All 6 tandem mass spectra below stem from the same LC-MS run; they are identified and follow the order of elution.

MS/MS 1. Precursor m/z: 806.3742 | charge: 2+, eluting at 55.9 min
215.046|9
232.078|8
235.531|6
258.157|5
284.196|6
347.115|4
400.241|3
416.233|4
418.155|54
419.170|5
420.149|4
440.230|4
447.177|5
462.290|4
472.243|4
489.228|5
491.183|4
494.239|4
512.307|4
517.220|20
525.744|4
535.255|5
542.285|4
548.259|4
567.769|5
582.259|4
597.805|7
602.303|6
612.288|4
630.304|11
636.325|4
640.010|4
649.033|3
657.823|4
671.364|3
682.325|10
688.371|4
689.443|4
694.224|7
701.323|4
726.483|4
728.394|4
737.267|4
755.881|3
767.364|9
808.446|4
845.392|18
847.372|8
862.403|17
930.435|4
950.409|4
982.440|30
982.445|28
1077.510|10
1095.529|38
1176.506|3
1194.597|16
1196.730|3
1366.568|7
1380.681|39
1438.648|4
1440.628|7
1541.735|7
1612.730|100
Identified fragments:
m/z 535.255: y4
m/z 682.325: y5 +F
m/z 845.392: y6 +Y
m/z 982.445: y7 +H
m/z 1095.529: y8 +L
m/z 548.259: y8++
m/z 1194.597: y9 +V
m/z 597.805: y9++
m/z 1380.681: y10 +W
m/z 232.078: b2 +AC(cam)
m/z 418.155: b3 +W
m/z 517.220: b4 +V
m/z 630.304: b5 +L
m/z 767.364: b6 +H
m/z 930.435: b7 +Y
m/z 1077.510: b8 +F
m/z 1366.568: b10 +C(cam)E
m/z 612.288: b5-H2O
m/z 489.228: a4
m/z 347.115: C(cam)W internal
Putative IDs:
1. AC(cam)WVLHYFC(cam)EVK | 0.99

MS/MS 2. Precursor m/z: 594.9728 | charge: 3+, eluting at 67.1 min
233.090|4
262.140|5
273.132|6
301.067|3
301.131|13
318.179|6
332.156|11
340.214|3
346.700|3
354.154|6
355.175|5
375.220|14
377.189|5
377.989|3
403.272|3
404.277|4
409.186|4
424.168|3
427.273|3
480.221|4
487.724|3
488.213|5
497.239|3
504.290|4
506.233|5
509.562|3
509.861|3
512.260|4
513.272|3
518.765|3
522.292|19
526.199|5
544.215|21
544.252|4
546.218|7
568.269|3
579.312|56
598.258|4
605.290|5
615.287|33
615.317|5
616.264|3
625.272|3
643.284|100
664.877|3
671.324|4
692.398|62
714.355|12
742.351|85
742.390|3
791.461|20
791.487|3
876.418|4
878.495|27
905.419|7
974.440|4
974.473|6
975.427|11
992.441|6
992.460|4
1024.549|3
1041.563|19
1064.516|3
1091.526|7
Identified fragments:
m/z 262.140: y2 +DK
m/z 375.220: y3 +I
m/z 522.292: y4 +F
m/z 579.312: y5 +G
m/z 692.398: y6 +I
m/z 346.700: y6++
m/z 791.461: y7 +V
m/z 878.495: y8 +S
m/z 1041.563: y9 +Y
m/z 301.131: b2 +HY
m/z 544.215: b5 +AGD
m/z 643.284: b6 +V
m/z 742.351: b7 +V
m/z 905.419: b8 +Y
m/z 992.441: b9 +S
m/z 1091.526: b10 +V
m/z 504.290: y4-H2O
m/z 1024.549: y9-NH3
m/z 354.154: b3-H2O
m/z 526.199: b5-H2O
m/z 625.272: b6-H2O
m/z 974.440: b9-H2O
m/z 487.724: b9-H2O++
m/z 273.132: a2
m/z 615.287: a6
m/z 714.355: a7
m/z 318.179: IGF internal
Putative IDs:
1. HYAGDVVYSVIGFIDK | 0.99

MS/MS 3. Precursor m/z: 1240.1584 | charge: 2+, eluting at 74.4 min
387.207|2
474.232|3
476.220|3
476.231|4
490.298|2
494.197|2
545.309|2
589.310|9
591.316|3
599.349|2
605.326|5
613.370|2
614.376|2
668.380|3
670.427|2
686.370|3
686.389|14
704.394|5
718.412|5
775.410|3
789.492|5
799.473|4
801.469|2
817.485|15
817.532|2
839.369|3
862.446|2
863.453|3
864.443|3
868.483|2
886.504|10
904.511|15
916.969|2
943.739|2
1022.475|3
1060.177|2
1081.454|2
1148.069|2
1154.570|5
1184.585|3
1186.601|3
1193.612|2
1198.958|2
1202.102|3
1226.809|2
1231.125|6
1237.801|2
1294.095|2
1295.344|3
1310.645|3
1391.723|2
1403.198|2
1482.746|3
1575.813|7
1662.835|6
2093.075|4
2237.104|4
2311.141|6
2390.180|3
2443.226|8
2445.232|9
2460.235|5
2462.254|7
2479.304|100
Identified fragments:
m/z 476.220: y3 +WDR
m/z 589.310: y4 +L
m/z 775.410: y6 +SV
m/z 862.446: y7 +S
m/z 1391.723: y12
m/z 1575.813: y14 +PS
m/z 1662.835: y15 +S
m/z 2093.075: y19
m/z 591.316: b6
m/z 704.394: b7 +I
m/z 817.485: b8 +L
m/z 904.511: b9 +S
m/z 686.389: b7-H2O
m/z 799.473: b8-H2O
m/z 886.504: b9-H2O
m/z 789.492: a8
m/z 2479.304: p
Putative IDs:
1. VSSLFGILSPSSDLTLSSVLWDR | 0.90

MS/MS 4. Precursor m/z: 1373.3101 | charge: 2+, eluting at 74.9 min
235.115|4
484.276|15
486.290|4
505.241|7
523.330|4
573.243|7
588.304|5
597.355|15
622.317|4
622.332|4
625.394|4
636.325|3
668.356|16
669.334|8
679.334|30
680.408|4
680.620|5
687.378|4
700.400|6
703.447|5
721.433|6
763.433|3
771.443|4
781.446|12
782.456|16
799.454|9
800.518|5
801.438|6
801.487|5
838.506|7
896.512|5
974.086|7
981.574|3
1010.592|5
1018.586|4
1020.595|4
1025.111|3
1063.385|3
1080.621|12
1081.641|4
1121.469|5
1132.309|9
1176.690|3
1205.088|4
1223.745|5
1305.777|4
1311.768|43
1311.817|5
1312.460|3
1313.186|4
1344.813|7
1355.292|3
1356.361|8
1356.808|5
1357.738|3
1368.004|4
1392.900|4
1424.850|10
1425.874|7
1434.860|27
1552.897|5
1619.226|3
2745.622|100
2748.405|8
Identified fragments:
m/z 622.317: y6
m/z 679.334: y7 +G
m/z 1018.586: y10 +LII
m/z 1311.768: y13 +PPV
m/z 1424.850: y14 +L
m/z 1552.897: y15 +Q
m/z 974.086: y19++
m/z 1223.745: y24++
m/z 484.276: b5
m/z 597.355: b6 +I
m/z 799.454: b8 +TT
m/z 896.512: b9 +P
m/z 1080.621: b11 +LA
m/z 1434.860: b14 +IQL
m/z 680.408: b7-H2O
m/z 781.446: b8-H2O
m/z 2745.622: p
Putative IDs:
1. EAVLAITTPLAIQLPPVLIIGPYGTGK | 0.85

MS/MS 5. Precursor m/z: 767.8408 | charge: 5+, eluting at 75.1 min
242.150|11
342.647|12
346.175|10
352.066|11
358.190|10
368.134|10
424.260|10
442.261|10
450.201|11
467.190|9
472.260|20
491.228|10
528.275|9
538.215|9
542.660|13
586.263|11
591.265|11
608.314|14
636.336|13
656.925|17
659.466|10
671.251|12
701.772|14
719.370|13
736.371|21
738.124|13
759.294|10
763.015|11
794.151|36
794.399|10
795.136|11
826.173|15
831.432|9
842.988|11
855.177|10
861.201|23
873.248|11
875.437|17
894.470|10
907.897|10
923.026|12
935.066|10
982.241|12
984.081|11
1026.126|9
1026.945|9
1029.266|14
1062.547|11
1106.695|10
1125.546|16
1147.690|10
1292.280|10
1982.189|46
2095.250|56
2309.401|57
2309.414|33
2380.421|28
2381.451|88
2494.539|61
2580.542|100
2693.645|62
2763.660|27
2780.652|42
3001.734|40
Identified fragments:
m/z 842.988: y13++
m/z 935.066: y15++ +AL
m/z 1982.189: y16 +L
m/z 2095.250: y17 +L
m/z 2309.401: y19 +TL
m/z 2380.421: y20 +A
m/z 794.151: y20+++
m/z 2580.542: y22 +SL
m/z 2693.645: y23 +L
m/z 2780.652: y24 +S
m/z 242.150: b2 +LQ
m/z 472.260: b4 +VM
m/z 736.371: b6 +YT
m/z 2763.660: y24-NH3
m/z 875.437: b8-NH3
m/z 1125.546: b10-NH3
Putative IDs:
1. LQVMYTVGYSLSLATLLLALLILSLFRRLHC(cam)TR | 0.90

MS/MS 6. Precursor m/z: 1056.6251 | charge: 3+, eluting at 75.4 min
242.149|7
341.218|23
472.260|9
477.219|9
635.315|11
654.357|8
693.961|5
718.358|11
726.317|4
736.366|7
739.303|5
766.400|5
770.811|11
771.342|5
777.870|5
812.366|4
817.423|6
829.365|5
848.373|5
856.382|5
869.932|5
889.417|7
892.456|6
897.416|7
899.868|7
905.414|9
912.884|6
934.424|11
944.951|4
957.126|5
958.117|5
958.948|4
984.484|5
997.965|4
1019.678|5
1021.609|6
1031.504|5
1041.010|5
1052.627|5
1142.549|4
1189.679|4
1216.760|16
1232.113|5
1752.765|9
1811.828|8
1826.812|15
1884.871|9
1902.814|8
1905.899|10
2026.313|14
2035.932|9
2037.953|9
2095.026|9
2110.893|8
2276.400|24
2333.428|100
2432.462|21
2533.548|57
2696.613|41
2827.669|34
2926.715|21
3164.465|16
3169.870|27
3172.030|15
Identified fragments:
m/z 957.126: y17++
m/z 2026.313: y18 +L
m/z 2276.400: y20 +YS
m/z 2333.428: y21 +G
m/z 2432.462: y22 +V
m/z 1216.760: y22++
m/z 2533.548: y23 +T
m/z 2696.613: y24 +Y
m/z 2827.669: y25 +M
m/z 2926.715: y26 +V
m/z 242.149: b2 +LQ
m/z 341.218: b3 +V
m/z 472.260: b4 +M
m/z 635.315: b5 +Y
m/z 736.366: b6 +T
m/z 892.456: b8 +VG
m/z 1142.549: b10 +YS
m/z 718.358: b6-H2O
m/z 817.423: b7-H2O
Putative IDs:
1. LQVMYTVGYSLSLATLLLALLILSLFRR | 0.90

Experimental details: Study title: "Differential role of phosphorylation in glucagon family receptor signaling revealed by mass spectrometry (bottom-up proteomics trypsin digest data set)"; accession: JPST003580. Derived from Homo sapiens. The study asks which C-terminal tail residues of glucagon-family class B1 GPCRs (GCGR, GIPR, GLP-1R) become phosphorylated after agonist stimulation. In this bottom-up dataset, HEK293-derived cells transiently expressing FLAG-tagged GCGR or GIPR were stimulated for 10 min with 1 µM native peptide agonist or DMSO vehicle. In a further GCGR experiment, cells were treated with a biotinylated agonist or antagonist and the receptor was enriched on streptavidin. Receptors were immunoprecipitated or enriched and digested with trypsin for phosphopeptide quantification. Recorded for this sample: strain: FreeStyle 293-F; material: cells; treatment: GIP (1-42); dose: 1 µM; time: 10 min. The sample was digested using trypsin.